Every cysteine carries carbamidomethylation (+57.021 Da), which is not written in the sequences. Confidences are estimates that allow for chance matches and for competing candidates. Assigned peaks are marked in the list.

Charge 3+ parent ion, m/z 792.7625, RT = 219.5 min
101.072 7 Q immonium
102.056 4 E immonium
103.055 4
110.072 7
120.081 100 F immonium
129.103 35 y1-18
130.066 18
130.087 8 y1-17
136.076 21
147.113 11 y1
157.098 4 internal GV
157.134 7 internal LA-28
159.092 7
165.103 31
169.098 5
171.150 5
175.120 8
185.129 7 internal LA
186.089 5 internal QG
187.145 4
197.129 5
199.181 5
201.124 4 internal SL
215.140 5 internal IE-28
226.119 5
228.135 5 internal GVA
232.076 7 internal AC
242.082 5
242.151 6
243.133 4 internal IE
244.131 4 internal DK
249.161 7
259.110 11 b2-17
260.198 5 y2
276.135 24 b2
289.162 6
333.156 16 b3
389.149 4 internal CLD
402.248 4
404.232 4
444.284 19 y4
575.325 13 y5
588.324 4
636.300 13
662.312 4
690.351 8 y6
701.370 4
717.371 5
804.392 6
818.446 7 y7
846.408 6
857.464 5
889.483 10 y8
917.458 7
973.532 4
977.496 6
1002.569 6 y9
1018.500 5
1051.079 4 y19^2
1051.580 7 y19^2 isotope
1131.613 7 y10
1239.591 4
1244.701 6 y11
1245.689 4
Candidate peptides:
  FQGVACLDKLIELAKDMPSLK	0.99
PTMs: only the fixed ones
Precursor error: +2.7 ppm
Bonds covered: 12 of 20
Source protein: Myeloid cell nuclear differentiation antigen (MNDA, P41218)
Position in protein: 56-76
Organism: Homo sapiens
Neutral mass: 2375.266 Da
Order not fixed by the main ion series: F1-Q2, V4-L10, P18-S19

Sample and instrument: The sample analysed here came from Homo sapiens. The sample: material: peripheral blood mononuclear cells; treatment: inflammatory stimulation; extract: nuclear proteins; method: Q Exactive LC-MS/MS. Digest: trypsin. The spectra were recorded with HCD fragmentation.